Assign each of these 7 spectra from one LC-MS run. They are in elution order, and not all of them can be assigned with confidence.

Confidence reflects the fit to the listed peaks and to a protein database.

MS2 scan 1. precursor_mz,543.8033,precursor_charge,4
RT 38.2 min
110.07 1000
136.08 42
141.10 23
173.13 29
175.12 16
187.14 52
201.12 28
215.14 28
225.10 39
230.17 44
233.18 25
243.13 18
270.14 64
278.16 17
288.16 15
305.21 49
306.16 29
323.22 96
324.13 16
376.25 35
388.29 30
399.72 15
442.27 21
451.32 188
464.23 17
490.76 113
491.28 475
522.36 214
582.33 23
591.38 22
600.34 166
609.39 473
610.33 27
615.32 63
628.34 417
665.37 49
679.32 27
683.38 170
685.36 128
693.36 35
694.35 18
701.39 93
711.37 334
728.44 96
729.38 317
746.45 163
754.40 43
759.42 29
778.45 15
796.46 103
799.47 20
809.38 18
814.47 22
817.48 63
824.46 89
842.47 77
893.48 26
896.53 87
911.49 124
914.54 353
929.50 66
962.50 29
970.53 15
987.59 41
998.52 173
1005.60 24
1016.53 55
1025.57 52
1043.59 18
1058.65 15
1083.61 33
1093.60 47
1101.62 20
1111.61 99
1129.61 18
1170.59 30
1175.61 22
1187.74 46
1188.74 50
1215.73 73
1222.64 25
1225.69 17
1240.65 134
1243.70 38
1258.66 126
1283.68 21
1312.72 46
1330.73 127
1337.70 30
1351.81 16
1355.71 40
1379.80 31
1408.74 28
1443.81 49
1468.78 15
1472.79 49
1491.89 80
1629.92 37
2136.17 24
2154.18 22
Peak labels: 110.07 (imm H); 173.13 (int. LS-28); 187.14 (int. TL-28); 201.12 (int. LS); 215.14 (int. TL); 225.10 (int. HS); 243.13 (int. LE); 270.14 (int. LSS-18); 288.16 (int. LSS); 305.21 (whole tag); 306.16 (int. PAH); 376.25 (b1); 451.32 (y1); 464.23 (int. PAHSA); 491.28 (b2); 522.36 (y2); 591.38 (y3-18); 600.34 (a3); 609.39 (y3); 610.33 (b3-18); 628.34 (b3); 701.39 (a4); 711.37 (b4-18); 728.44 (y4-18); 729.38 (b4); 746.45 (y4); 799.47 (y5-18); 814.47 (a5); 817.48 (y5); 824.46 (b5-18); 842.47 (b5); 896.53 (y6-18); 911.49 (b6-18); 914.54 (y6); 929.50 (b6); 998.52 (b7-18); 1016.53 (b7); 1025.57 (y7-18); 1043.59 (y7); 1101.62 (a8); 1111.61 (b8-18); 1129.61 (b8); 1225.69 (y9-18); 1240.65 (b9-18); 1243.70 (y9); 1258.66 (b9); 1312.72 (y10-18); 1330.73 (y10); 1337.70 (b10-18); 1355.71 (b10); 1408.74 (b11-18); 1443.81 (y11)
Peptide matches:
1. (tmtpro)-ADHTLSSLEPAHSAK(tmtpro) | 0.99
Bond coverage: 14 of 14
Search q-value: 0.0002

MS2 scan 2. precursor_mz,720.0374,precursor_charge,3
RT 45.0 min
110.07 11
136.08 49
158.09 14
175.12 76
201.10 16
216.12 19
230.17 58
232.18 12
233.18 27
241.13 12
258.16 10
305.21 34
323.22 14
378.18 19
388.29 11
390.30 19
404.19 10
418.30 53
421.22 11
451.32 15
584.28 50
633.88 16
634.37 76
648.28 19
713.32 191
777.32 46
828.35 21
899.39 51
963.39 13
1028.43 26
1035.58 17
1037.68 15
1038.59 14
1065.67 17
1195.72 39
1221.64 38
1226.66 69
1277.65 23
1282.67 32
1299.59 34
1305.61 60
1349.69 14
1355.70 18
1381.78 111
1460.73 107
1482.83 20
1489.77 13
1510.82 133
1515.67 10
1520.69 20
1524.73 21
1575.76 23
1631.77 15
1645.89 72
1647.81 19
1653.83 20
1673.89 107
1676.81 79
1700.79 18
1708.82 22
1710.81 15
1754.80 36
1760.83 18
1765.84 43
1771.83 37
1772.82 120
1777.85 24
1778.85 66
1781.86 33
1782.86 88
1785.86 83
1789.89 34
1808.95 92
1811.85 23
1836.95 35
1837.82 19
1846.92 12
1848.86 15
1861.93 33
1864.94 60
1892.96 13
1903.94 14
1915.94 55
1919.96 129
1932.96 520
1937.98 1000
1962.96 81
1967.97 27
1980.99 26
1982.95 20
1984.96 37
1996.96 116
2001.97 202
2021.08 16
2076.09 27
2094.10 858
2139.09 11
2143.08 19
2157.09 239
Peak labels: 136.08 (imm Y); 158.09 (y1-17); 175.12 (y1); 258.16 (y2-64); 305.21 (whole tag); 390.30 (a1); 418.30 (b1); 421.22 (y3-64); 584.28 (y4-64); 633.88 (b6^2); 634.37 (b3); 648.28 (y4); 713.32 (y5-64); 777.32 (y5); 828.35 (y6-64); 899.39 (y7-64); 963.39 (y7); 1028.43 (y8-64); 1195.72 (b5); 1381.78 (b7); 1460.73 (y9-64); 1482.83 (a8); 1510.82 (b8); 1524.73 (y9); 1575.76 (y10-64); 1645.89 (a9); 1673.89 (b9); 1676.81 (y11-64); 1808.95 (a10); 1836.95 (b10)
Peptide matches:
1. (tmtpro)-LTDK(tmtpro)EADEYYM(ox)R | 0.90
Bond coverage: 9 of 11
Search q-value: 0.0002

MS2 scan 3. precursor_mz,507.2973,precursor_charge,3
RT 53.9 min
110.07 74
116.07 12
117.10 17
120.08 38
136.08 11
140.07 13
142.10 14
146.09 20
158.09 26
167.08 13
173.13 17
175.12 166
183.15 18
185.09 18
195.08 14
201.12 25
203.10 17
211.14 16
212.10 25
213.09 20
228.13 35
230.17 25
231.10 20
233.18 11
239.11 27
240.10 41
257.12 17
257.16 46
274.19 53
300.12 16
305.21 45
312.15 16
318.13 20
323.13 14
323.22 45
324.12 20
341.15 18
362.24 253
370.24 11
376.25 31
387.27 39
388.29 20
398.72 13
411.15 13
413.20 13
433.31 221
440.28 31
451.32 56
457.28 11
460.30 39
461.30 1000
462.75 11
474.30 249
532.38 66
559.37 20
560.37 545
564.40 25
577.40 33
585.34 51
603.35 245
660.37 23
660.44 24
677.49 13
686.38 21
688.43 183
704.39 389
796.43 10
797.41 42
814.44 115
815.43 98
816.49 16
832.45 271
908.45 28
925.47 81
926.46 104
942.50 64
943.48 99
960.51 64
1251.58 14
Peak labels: 158.09 (y1-17); 173.13 (int. SL-28); 175.12 (y1); 201.12 (int. SL); 203.10 (int. TE-28); 213.09 (int. TE-18); 228.13 (int. VQ); 231.10 (int. TE); 257.12 (int. QQ); 257.16 (y2-17); 274.19 (y2); 300.12 (int. TES-18); 305.21 (whole tag); 318.13 (int. TES); 362.24 (b1); 370.24 (y3-17); 387.27 (y3); 433.31 (a2); 457.28 (y4-17); 461.30 (b2); 474.30 (y4); 532.38 (a3); 560.37 (b3); 585.34 (y5-18); 603.35 (y5); 660.44 (a4); 686.38 (y6-18); 688.43 (b4); 704.39 (y6); 814.44 (y7-18); 815.43 (y7-17); 816.49 (b5); 832.45 (y7); 942.50 (y8-18); 943.48 (y8-17); 960.51 (y8)
Peptide matches:
1. (tmtpro)-GVVQQTESLVR | 0.99
Bond coverage: 10 of 10
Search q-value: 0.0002

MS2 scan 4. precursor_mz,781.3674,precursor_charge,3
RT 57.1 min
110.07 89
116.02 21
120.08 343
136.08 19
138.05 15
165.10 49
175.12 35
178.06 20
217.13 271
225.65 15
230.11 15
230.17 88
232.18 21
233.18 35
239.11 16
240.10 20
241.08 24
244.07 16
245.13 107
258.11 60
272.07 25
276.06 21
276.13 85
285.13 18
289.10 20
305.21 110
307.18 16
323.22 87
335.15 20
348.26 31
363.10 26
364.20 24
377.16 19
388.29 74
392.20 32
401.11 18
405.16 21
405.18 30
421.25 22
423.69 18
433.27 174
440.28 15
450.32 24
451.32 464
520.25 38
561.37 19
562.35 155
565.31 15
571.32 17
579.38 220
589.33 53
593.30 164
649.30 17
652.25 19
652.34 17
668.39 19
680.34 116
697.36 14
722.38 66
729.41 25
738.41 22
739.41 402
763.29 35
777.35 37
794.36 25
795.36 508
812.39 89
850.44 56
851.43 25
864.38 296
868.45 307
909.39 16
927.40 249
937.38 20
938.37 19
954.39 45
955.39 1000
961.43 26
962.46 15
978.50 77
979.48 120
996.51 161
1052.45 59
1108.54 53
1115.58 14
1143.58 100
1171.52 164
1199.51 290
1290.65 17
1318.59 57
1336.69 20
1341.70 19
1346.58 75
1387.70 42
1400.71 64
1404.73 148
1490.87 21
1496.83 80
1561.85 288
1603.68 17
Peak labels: 120.08 (imm F); 217.13 (int. PF-28); 230.11 (int. QE-28); 240.10 (int. QE-18); 245.13 (int. PF); 258.11 (int. QE); 276.06 (int. DC(cam)); 276.13 (int. FQ); 289.10 (int. C(cam)Q); 305.21 (whole tag); 363.10 (int. C(cam)SD); 392.20 (int. PFF); 405.16 (int. C(cam)PF); 405.18 (int. FQE); 433.27 (b1); 451.32 (y1); 520.25 (int. PFFQ); 561.37 (y2-18); 562.35 (y2-17); 565.31 (a2); 579.38 (y2); 593.30 (b2); 649.30 (int. PFFQE); 652.34 (a3); 680.34 (b3); 722.38 (y3-17); 739.41 (y3); 777.35 (b4-18); 795.36 (b4); 850.44 (y4-18); 851.43 (y4-17); 868.45 (y4); 927.40 (a5); 937.38 (b5-18); 938.37 (b5-17); 955.39 (b5); 978.50 (y5-18); 979.48 (y5-17); 996.51 (y5); 1052.45 (b6); 1143.58 (y6); 1171.52 (a7); 1199.51 (b7); 1290.65 (y7); 1318.59 (a8); 1346.58 (b8); 1387.70 (y8); 1603.68 (b10)
Peptide matches:
1. (tmtpro)-QC(cam)SDC(cam)PFFQEC(cam)QK(tmtpro) | 0.99
Bond coverage: 12 of 12
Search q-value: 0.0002

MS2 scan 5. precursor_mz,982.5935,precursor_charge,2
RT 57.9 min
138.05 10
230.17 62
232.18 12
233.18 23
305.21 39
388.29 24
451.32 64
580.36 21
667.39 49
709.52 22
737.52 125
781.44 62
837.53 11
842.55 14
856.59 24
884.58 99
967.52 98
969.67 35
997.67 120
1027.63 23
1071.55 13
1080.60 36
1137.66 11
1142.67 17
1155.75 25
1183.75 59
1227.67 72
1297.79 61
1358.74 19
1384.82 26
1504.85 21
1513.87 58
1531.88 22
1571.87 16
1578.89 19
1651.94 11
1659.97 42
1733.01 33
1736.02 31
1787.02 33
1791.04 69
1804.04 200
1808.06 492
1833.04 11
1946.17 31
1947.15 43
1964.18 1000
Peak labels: 305.21 (whole tag); 451.32 (y1); 580.36 (y2); 667.39 (y3); 709.52 (a1); 737.52 (b1); 781.44 (y4); 856.59 (a2); 884.58 (b2); 967.52 (y5); 969.67 (a3); 997.67 (b3); 1080.60 (y6); 1155.75 (a4); 1183.75 (b4); 1227.67 (y7); 1297.79 (b5); 1384.82 (b6); 1513.87 (b7); 1964.18 (prec)
Peptide matches:
1. (tmtpro)-K(tmtpro)FIWNSEK(tmtpro) | 0.99
Bond coverage: 7 of 7
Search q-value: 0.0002

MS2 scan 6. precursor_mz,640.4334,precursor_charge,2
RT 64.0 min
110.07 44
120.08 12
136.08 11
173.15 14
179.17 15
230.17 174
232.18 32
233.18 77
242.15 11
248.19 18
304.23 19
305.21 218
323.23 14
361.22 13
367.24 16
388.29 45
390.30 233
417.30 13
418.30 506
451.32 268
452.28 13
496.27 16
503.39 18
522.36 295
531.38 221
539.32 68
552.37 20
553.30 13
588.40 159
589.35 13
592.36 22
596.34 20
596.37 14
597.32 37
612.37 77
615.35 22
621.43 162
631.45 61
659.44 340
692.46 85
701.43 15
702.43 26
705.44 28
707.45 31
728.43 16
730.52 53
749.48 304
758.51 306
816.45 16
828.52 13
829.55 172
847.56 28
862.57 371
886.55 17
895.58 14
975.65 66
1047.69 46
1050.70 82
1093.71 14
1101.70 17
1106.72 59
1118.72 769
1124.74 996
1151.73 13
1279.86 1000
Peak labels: 242.15 (int. LGA); 305.21 (whole tag); 390.30 (a1); 418.30 (b1); 451.32 (y1); 503.39 (a2); 522.36 (y2); 531.38 (b2); 588.40 (b3); 621.43 (y3); 631.45 (a4); 659.44 (b4); 692.46 (y4); 730.52 (a5); 749.48 (y5); 758.51 (b5); 829.55 (b6); 862.57 (y6); 1279.86 (prec)
Peptide matches:
1. (tmtpro)-ILGAVAK(tmtpro) | 0.75
2. (tmtpro)-IIGAVAK(tmtpro) | 0.25
I/L variants: identical fragment masses.

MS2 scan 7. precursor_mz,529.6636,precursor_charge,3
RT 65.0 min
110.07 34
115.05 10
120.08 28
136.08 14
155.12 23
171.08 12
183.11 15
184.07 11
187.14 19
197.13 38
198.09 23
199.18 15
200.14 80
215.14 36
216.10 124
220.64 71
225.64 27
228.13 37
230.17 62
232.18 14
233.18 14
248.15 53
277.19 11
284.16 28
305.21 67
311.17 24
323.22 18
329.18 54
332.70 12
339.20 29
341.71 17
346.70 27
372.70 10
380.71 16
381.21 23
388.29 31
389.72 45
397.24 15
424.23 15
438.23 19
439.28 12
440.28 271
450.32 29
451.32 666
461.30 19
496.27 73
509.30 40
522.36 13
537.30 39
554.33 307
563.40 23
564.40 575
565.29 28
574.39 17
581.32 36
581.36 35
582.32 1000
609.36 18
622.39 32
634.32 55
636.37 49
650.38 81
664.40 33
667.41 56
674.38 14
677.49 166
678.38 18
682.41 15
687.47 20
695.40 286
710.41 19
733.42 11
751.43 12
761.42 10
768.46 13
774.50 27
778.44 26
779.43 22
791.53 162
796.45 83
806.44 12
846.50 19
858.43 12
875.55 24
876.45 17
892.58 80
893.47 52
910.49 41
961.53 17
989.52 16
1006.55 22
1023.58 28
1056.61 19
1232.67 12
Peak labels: 136.08 (imm Y); 187.14 (int. LT-28); 197.13 (int. LT-18); 198.09 (int. TN-18); 200.14 (int. NL-28); 215.14 (int. LT); 216.10 (int. TN); 228.13 (int. NL); 305.21 (whole tag); 311.17 (int. LTN-18); 329.18 (int. LTN); 451.32 (y1); 554.33 (a2); 564.40 (y2); 565.29 (b2-17); 582.32 (b2); 667.41 (a3); 677.49 (y3); 678.38 (b3-17); 695.40 (b3); 768.46 (a4); 774.50 (y4-17); 778.44 (b4-18); 779.43 (b4-17); 791.53 (y4); 796.45 (b4); 875.55 (y5-17); 892.58 (y5); 893.47 (b5-17); 910.49 (b5); 1006.55 (b6-17); 1023.58 (b6)
Peptide matches:
1. (tmtpro)-NYLTNLLK(tmtpro) | 0.99
Bond coverage: 6 of 7
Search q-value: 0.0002

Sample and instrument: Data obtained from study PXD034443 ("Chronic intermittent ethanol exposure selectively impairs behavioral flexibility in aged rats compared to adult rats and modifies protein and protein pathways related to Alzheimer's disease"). The sample is from Rattus norvegicus. Sample details: material: hippocampus; time: young adult (8 weeks old at start); tmt mix: ethanol gavage and water gavage rats; fraction: 22. Digestion enzyme: trypsin. Analysis was carried out on Q Exactive HF.